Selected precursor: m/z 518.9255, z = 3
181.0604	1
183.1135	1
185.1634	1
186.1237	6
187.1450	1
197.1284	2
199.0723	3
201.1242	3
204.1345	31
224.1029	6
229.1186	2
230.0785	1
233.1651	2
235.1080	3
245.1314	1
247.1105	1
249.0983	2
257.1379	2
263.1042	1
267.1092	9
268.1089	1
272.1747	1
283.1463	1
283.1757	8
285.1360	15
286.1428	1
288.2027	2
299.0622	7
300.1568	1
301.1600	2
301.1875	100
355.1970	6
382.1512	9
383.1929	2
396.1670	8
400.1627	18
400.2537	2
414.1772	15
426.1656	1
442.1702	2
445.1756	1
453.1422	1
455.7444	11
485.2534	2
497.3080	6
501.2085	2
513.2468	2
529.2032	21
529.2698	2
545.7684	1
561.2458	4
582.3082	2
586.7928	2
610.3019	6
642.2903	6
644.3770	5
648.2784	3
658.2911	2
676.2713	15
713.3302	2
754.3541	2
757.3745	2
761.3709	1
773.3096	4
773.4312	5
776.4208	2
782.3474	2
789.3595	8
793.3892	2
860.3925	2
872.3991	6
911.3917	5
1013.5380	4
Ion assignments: 204.1345 [y2 +GK], 301.1875 [y3 +P], 400.2537 [y4 +V], 497.3080 [y5 +P], 644.3770 [y6 +F], 455.7444 [y8++ +HE], 586.7928 [y10++ +DF], 199.0723 [b2 +[-17.0265]-QS], 383.1929 [b4 +AL], 782.3474 [b7 +DFH], 911.3917 [b8 +E], 186.1237 [y2-H2O], 283.1757 [y3-H2O], 181.0604 [b2-H2O], 355.1970 [a4], 754.3541 [a7], 513.2468 [prec-NH3+++], 197.1284 [PV internal], 201.1242 [LD-CO internal], 229.1186 [LD internal], 235.1080 [DF-CO internal], 249.0983 [HE-H2O internal], 257.1379 [FH-CO internal], 263.1042 [DF internal], 267.1092 [HE internal], 285.1360 [FH internal], 300.1568 [ALD internal], 396.1670 [FHE-H2O internal], 400.1627 [DFH internal], 414.1772 [FHE internal], 529.2032 [DFHE internal], 561.2458 [FHEF internal]
Potential peptides:
- [-17.0265]-QSALDFHEFPVPGK (almost certain)
Theoretical neutral mass: 1553.7514 Da; Matched intensity: 70%; Precursor neutral mass: 1553.755 Da

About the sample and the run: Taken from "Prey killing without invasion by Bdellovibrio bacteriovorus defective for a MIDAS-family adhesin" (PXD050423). Sample conditions: organism: Escherichia coli prey with Bdellovibrio bacteriovorus predator; strain: B. bacteriovorus HD100 Δbd0875 on E. coli S17-1; material: empty bdelloplasts enriched by Percoll gradient; genotype: predator deletion of bd0875 (MIDAS adhesin). Digestion of the proteins employed trypsin. Spectra were acquired by HCD fragmentation; the instrument was Q Exactive.